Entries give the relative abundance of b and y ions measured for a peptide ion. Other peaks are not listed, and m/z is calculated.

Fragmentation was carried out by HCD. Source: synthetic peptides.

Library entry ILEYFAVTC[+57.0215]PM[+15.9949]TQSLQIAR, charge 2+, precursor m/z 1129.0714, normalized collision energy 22
175.119	10	y1
227.175	3	b2
246.156	19	y2
356.218	7	b3
359.240	13	y3
487.299	15	y4
519.281	8	b4
600.383	5	y5
666.350	14	b5
687.415	14	y6
711.347	2	y12 2+
737.387	34	b6
796.400	3	y14 2+
815.473	5	y7
836.455	52	b7
869.934	9	y15 2+
916.521	5	y8
937.503	20	b8
951.466	12	y16 2+
1015.987	5	y17 2+
1097.534	25	b9
1160.609	100	y10
1320.640	58	y11
1421.688	100	y12
1442.669	2	b12
1520.756	28	y13
1570.728	4	b13
1591.793	23	y14
1738.861	7	y15
1770.844	2	b15
1898.903	3	b16

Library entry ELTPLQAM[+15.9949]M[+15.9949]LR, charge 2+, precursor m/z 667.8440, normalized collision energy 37
175.119	35	y1
243.134	100	b2
288.203	19	y2
344.182	10	b3
391.188	4	y6 2+
435.238	13	y3
447.730	10	y7 2+
496.257	42	y8 2+
546.781	4	y9 2+
582.274	19	y4
653.311	33	y5
781.370	75	y6
894.454	33	y7
991.506	31	y8
1092.554	4	y9

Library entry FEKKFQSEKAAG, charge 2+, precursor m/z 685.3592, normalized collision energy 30
147.076	3	y2
218.114	5	y3
277.118	18	b2
346.208	14	y4
405.213	5	b3
475.251	4	y5
483.256	5	y9 2+
533.308	14	b4
547.304	49	y10 2+
562.283	13	y6
576.806	47	b9 2+
611.825	9	y11 2+
612.325	100	b10 2+
647.843	87	b11 2+
680.377	11	b5
690.342	8	y7
808.435	11	b6
837.410	25	y8
895.467	3	b7
965.505	22	y9
1024.510	14	b8
1093.600	7	y10
1152.605	7	b9

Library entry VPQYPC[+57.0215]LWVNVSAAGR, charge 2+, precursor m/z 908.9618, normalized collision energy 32
175.119	8	y1
197.128	7	b2
232.140	3	y2
303.178	3	y3
325.187	18	b3
374.215	2	y4
461.247	12	y5
488.250	14	b4
560.315	3	y6
665.340	7	y12 2+
674.358	12	y7
746.872	7	y13 2+
773.426	15	y8
859.428	10	y15 2+
959.506	23	y9
1072.590	9	y10
1232.620	13	y11
1329.673	100	y12
1492.737	18	y13
1620.795	7	y14

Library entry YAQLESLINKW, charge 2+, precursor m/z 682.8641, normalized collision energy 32
205.097	88	y1
235.108	58	b2
333.192	57	y2
363.166	100	b3
447.235	66	y3
476.250	17	b4
560.319	33	y4
673.403	12	y5
760.435	48	y6
889.478	47	y7
1002.562	55	y8
1130.620	15	y9
1201.658	12	y10

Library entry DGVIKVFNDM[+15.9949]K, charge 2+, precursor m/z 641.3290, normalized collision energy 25
147.113	15	y1
173.056	4	b2
272.124	100	b3
294.148	91	y2
385.208	30	b4
409.175	7	y3
449.229	13	y7 2+
494.759	3	b9 2+
505.771	52	y8 2+
513.303	5	b5
523.218	12	y4
555.305	8	y9 2+
568.276	1	b10 2+
583.816	88	y10 2+
612.372	33	b6
670.286	37	y5
759.440	8	b7
769.355	43	y6
873.483	6	b8
897.450	40	y7
988.510	38	b9
1010.534	19	y8
1135.545	5	b10

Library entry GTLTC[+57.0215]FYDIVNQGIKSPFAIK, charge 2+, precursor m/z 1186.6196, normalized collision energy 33
147.113	21	y1
159.076	4	b2
260.197	20	y2
272.160	7	b3
331.234	29	y3
373.208	31	b4
478.302	9	y4
533.239	9	b5
575.355	100	y5
662.387	71	y6
680.307	13	b6
765.438	2	y14 2+
790.482	60	y7
843.371	10	b7
846.970	8	y15 2+
920.504	9	y16 2+
958.398	24	b8
960.588	62	y9
1000.519	13	y17 2+
1051.043	20	y18 2+
1088.646	19	y10
1107.585	7	y19 2+
1170.550	6	b10
1202.689	80	y11
1301.758	71	y12
1414.842	27	y13
1529.869	28	y14
1692.932	15	y15

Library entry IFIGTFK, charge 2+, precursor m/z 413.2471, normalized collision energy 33
147.113	33	y1
261.160	33	b2
294.181	60	y2
395.229	17	y3
452.250	75	y4
565.334	100	y5
712.403	79	y6

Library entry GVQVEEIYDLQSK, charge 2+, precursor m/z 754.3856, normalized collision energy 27
147.113	3	y1
157.097	26	b2
234.145	17	y2
285.156	100	b3
362.203	14	y3
384.224	20	b4
475.287	16	y4
513.267	10	b5
590.314	22	y5
642.309	9	b6
676.341	7	y11 2+
725.875	1	y12 2+
753.378	48	y6
755.393	7	b7
866.462	24	y7
918.457	2	b8
995.504	30	y8
1124.547	50	y9
1223.615	34	y10
1351.674	3	y11

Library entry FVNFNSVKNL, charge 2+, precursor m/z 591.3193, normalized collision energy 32
132.102	20	y1
246.145	27	y2
247.144	92	b2
361.187	60	b3
374.240	100	y3
411.229	4	y7 2+
473.308	20	y4
508.255	18	b4
525.772	2	b9 2+
560.340	21	y5
622.298	4	b5
674.383	37	y6
709.330	5	b6
808.399	4	b7
821.452	33	y7
935.495	94	y8
936.494	28	b8
1034.563	13	y9
1050.537	6	b9